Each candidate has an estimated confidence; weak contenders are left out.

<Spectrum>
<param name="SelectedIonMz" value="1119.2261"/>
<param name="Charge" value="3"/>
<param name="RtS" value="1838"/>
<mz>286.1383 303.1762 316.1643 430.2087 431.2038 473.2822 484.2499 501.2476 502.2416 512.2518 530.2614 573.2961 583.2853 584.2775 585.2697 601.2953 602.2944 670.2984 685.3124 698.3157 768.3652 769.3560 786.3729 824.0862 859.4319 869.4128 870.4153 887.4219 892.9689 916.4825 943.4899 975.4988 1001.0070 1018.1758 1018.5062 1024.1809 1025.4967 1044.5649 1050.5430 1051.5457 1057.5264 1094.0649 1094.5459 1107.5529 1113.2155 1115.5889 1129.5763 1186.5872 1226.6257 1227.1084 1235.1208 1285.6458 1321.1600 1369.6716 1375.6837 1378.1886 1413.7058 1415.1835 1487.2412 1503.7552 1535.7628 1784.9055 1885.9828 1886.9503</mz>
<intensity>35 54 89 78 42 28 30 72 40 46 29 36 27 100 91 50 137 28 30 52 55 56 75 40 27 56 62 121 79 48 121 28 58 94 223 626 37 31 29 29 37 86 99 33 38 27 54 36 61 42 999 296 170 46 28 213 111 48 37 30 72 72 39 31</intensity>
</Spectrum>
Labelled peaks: 286.1383: b3 | 303.1762: y3 | 316.1643: PFA internal | 430.2087: PFAN internal | 473.2822: y5 | 501.2476: PFANA internal | 512.2518: b5-H2O | 530.2614: b5 | 583.2853: b6-H2O | 601.2953: b6 | 602.2944: PFANAT internal | 698.3157: b7-NH3 | 768.3652: b8-H2O | 769.3560: b8-NH3 | 786.3729: b8 | 859.4319: a9 | 869.4128: b9-H2O | 870.4153: b9-H2O isotope | 887.4219: b9 | 892.9689: y17 2+ | 916.4825: y9 | 943.4899: y18 2+ | 1001.0070: y19 2+ | 1024.1809: y30 3+ | 1044.5649: y10 | 1050.5430: y20 2+ | 1094.0649: y21 2+ | 1113.2155: p-H2O 3+ | 1129.5763: y22 2+ | 1186.5872: y23 2+ | 1226.6257: y24-NH3 2+ | 1235.1208: y24 2+ | 1285.6458: y25 2+ | 1321.1600: y26 2+ | 1369.6716: y27-NH3 2+ | 1375.6837: y13 | 1378.1886: y27 2+ | 1413.7058: y28 2+ | 1487.2412: y29 2+ | 1503.7552: y14 | 1535.7628: y30 2+ | 1784.9055: y17 | 1885.9828: y18
Candidates:
  EGVPFANATPNASVDTPALQEMAKQESVAVAGR, 0.99
Mods: none | Elemental formula: C143H231N41O50S | Monoisotopic mass: 3354.6514 Da | Precursor mass error: +1.5 ppm | Intensity explained: 80% | Bonds covered: 20 of 32 | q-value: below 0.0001 | Organism: Myxococcus xanthus | Order not shown by the fragments: E1-V3, P17-L19, E21-A23, Q25-V28, A29-V30, A31-R33

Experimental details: Sampled organism(s): Myxococcus xanthus DK 1622. Sample conditions: strain: DK1622 background; material: cells. The peptides result from digestion with trypsin. For these measurements the instrument was Orbitrap Exploris 480 and fragmentation was done by HCD.